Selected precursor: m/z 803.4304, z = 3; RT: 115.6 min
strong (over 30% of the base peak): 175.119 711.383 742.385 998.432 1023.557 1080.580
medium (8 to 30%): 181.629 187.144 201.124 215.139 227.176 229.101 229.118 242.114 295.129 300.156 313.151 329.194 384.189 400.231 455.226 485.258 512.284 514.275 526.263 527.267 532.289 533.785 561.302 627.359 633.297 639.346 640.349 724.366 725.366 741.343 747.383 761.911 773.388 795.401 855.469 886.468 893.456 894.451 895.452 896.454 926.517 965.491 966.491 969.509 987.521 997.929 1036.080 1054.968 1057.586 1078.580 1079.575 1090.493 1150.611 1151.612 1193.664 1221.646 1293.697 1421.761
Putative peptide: AM[Oxidation]NLDVLLTPMLGPALDLNAPGR (99%)
Modifications: oxidation on M2; Chemical formula: C105H178N28O32S2; Precursor mass error: +3.7 ppm; Intensity explained: 50%; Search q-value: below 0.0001; Protein match: Fatty-acid amide hydrolase 1 (Faah, G3GYM8); Protein positions: 464-486; Organism: Cricetulus griseus; Precursor neutral mass: 2407.269 Da; Residues the ladder does not order: A1-L7, P10-M11, P14-A15, P21-G22
Peak assignments: 175.119 y1, 187.144 int LT-CO, 201.124 int LD-CO, 215.139 int LT, 227.176 int LL, 229.101 int PM, 229.118 int LD, 300.156 int ALD, 329.194 y3, 400.231 y4, 512.284 y10^2, 514.275 y5, 627.359 y6, 711.383 y14^2, 725.366 y7-NH3, 742.385 y7, 761.911 y15^2, 773.388 b7, 855.469 y8, 886.468 b8, 969.509 b9-H2O, 987.521 b9, 1023.557 y10, 1080.580 y11, 1151.612 b11-CH4SO, 1193.664 y12, 1421.761 y14

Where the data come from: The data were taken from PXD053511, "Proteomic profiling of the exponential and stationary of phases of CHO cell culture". The analysed material came from Cricetulus griseus. Recorded for this sample: strain: CHO-K1GS (non-antibody producing); material: cell pellet; medium: CD FortiCHO with 4 mM L-glutamine; treatment: cycloheximide before harvest; dose: 100 µg/ml for 5 min; time: 96 h (exponential phase). The protein sample was treated with trypsin for digestion. Fragmentation: HCD; instrument: Orbitrap Eclipse.